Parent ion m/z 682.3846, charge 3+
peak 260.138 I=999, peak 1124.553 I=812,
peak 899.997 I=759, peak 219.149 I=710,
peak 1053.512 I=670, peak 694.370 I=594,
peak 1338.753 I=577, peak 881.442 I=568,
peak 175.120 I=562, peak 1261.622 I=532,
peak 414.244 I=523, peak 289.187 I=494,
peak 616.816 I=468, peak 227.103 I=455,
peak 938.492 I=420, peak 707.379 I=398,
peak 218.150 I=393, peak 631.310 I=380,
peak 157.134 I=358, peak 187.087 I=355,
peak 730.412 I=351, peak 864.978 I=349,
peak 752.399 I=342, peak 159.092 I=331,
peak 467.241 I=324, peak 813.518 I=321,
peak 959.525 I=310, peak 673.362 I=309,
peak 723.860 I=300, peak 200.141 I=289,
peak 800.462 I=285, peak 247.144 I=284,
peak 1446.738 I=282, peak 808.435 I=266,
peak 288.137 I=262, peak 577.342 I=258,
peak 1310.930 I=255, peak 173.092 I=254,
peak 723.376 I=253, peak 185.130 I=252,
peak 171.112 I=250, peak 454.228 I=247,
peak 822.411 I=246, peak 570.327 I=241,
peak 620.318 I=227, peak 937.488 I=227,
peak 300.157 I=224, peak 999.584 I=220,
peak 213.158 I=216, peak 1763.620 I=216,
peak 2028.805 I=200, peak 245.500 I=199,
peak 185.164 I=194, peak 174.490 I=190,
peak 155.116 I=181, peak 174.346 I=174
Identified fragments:
| m/z | ion |
|---|---|
| 1338.75 | y13 |
| 289.19 | y3 |
| 616.82 | b12++ |
| 707.38 | b7 |
| 218.15 | y2 |
| 467.24 | b9++ |
| 813.52 | y8 |
| 673.36 | b13++ |
| 200.14 | b2 |
| 570.33 | b6 |
| 999.58 | y10 |
Best hit: KAALDAHPELADLLNALAAK
Probability correct: 90%
Modified residues: none; Precursor error: +0.1 ppm; Backbone bonds with an ion: 9 of 19; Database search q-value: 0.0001; Taxon: Cupriavidus metallidurans; Residues whose order the peaks leave open: K1-A2, A3-A6, P8-E9, A11-D12, L14-L17, A19-K20

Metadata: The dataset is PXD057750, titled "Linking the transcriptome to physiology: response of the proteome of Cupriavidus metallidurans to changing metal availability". Organism: Cupriavidus metallidurans CH34. Recorded for this sample: medium: Tris-buffered mineral salt medium with sodium gluconate. Cleavage enzyme: trypsin. Data were collected with HCD fragmentation on Orbitrap Exploris 480.